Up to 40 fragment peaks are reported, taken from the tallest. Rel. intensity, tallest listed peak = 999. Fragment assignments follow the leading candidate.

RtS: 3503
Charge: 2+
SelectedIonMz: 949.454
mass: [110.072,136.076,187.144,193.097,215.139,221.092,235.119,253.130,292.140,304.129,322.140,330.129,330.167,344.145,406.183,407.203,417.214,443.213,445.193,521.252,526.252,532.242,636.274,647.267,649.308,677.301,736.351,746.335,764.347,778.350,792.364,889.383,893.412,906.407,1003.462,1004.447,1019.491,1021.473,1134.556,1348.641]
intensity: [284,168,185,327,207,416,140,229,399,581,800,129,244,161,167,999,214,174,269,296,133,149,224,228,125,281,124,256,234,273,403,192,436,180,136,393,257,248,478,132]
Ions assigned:
ion	m/z
y2	253.130
y4	407.203
y5	521.252
y6	636.274
y8	792.364
y9	893.412
y10	1021.473
y11	1134.556
y13	1348.641
b2	221.092
b3	322.140
b7	764.347
y2-H2O	235.119
y3-H2O	292.140
y10-H2O	1003.462
y10-NH3	1004.447
b3-H2O	304.129
b4-H2O	417.214
b5-H2O	532.242
b6-H2O	647.267
b7-H2O	746.335
a2	193.097
a7	736.351
int. TL-CO	187.144
int. TL	215.139
int. DDV	330.129
int. TLD	330.167
int. LDD	344.145
int. NPGH	406.183
int. LDDV	443.213
int. TLDD	445.193
Imm-H	110.072
Imm-Y	136.076
Best match: GYTLDDVIQTGVDNPGHP [confident]
PTMs: none
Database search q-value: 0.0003
Observed mass: 1896.893 Da

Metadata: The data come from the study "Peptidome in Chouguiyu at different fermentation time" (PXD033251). Source organism: Siniperca chuatsi. The sample: material: fermented fish (Chouguiyu); treatment: spontaneous fermentation; time: 8 days fermentation; extract: peptide extract (0.01 M HCl, ethanol deproteinised). Digestion enzyme: none used. Fragmentation by HCD; spectra measured on Q Exactive HF.